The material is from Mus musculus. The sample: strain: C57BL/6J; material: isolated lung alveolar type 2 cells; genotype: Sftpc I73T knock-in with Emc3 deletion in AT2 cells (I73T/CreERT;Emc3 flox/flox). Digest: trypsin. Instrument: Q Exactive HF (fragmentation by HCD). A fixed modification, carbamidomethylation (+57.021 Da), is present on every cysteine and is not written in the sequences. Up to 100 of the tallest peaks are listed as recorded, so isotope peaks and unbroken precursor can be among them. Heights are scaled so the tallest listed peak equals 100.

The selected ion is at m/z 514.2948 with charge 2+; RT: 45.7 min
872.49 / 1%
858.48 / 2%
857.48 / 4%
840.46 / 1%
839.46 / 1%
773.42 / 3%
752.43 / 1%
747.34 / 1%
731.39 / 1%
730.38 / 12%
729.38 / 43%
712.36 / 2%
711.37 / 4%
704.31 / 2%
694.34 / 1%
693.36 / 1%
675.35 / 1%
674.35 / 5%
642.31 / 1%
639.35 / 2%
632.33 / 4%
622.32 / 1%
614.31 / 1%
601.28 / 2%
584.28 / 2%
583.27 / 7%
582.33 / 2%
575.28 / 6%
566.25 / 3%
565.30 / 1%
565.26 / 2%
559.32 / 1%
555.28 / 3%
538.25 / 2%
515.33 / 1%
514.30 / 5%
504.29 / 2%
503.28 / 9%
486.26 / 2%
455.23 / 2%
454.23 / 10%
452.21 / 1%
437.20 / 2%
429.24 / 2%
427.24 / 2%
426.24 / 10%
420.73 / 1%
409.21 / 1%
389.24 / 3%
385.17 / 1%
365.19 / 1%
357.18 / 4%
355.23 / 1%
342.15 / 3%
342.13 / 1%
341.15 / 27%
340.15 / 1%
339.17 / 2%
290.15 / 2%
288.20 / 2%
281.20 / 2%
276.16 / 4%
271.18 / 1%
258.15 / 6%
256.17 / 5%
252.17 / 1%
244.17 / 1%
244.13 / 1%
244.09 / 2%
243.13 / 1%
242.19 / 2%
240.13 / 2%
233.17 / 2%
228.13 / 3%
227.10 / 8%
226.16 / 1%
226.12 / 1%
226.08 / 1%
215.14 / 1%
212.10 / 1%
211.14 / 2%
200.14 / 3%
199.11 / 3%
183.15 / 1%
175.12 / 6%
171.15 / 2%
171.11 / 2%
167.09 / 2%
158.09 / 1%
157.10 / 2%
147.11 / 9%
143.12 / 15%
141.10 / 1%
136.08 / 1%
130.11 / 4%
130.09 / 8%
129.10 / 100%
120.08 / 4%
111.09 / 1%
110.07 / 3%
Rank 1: GLKPENLEK
Assignment confidence: 99%
Lower-ranked matches: none close
Modified residues: none; Molecular formula: C45H78N12O15; Calculated mass: 1026.5710 Da; Precursor mass error: +4.0 ppm; Backbone bonds with an ion: 7 of 8; Source protein: Lysophosphatidylcholine acyltransferase 1 (Lpcat1, Q3TFD2); Position in protein: 342-350; Protein's organism: Mus musculus; Observed mass: 1026.575 Da; Cleavage: one end was not made by the enzyme; Residues whose order the peaks leave open: G1-L2
Matched peaks:
129.10 → y1-18
729.38 → y6
341.15 → int. PEN
143.12 → a2
730.38 → y6 iso1
454.23 → int. PENL
503.28 → y4
147.11 → y1
130.09 → y1-17
583.27 → int. PENLE
258.15 → y2-18
130.11 → y1-18 iso1
857.48 → y7
711.37 → y6-18
276.16 → y2
357.18 → int. ENL
632.33 → y5
389.24 → y3
342.15 → int. PEN iso1
429.24 → y7^2+
639.35 → b6
171.11 → b2
455.23 → int. PENL iso1
339.17 → int. ENL-18
486.26 → y4-17
584.28 → int. PENLE iso1
281.20 → b3-18
504.29 → y4 iso1
858.48 → y7 iso1
752.43 → b7
420.73 → y7-17^2+
731.39 → y6 iso2
622.32 → b6-17
365.19 → y6^2+
839.46 → y7-18
614.31 → y5-18